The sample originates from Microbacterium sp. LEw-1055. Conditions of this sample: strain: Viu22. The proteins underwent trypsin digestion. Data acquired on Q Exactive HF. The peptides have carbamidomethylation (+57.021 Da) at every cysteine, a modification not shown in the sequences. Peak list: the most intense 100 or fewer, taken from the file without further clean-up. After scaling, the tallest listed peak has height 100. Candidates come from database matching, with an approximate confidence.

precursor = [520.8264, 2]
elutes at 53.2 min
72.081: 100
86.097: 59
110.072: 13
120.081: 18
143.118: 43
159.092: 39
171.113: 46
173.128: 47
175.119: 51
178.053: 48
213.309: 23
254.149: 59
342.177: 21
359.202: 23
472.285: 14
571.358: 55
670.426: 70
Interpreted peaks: 72.081 -> imm(V) | 86.097 -> imm(L/I) | 143.118 -> a2 | 171.113 -> b2 | 175.119 -> y1 | 254.149 -> b3-H2O | 342.177 -> y3-NH3 | 359.202 -> y3 | 472.285 -> y4 | 571.358 -> y5 | 670.426 -> y6
Candidates, best first:
1) VATVVVLPSR [99%]
Elemental formula: C47H85N13O13 | Theoretical neutral mass: 1039.6390 Da | Precursor error: -0.7 ppm | Share of listed intensity explained: 74% | Backbone bonds with an ion: 6 of 9 | Measured neutral mass: 1039.638 Da | Stretches of unproven order: V1-A2, T3-V4, P8-S9